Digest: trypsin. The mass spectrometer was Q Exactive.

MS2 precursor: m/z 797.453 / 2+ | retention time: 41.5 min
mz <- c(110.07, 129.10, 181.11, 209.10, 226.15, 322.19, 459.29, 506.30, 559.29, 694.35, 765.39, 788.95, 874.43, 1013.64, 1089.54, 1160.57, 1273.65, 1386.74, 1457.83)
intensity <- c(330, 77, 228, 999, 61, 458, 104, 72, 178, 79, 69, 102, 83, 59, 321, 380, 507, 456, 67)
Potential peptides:
1. HADSAVLALKEPSKK (0.90)
Chemical formula: C70H120N20O22
Intensity explained: 48%
Backbone bonds with an ion: 5 of 14
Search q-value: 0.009
Observed mass: 1592.891 Da
Order not fixed by the main ion series: H1-A2, D3-V6, L9-E11, P12-K15
Peaks accounted for:
209.10 b2
110.07 immonium H
181.11 a2
559.29 b11-H2O^2
459.29 y4
788.95 p-NH3^2
694.35 b7
129.10 y1-H2O
765.39 b8
1013.64 y9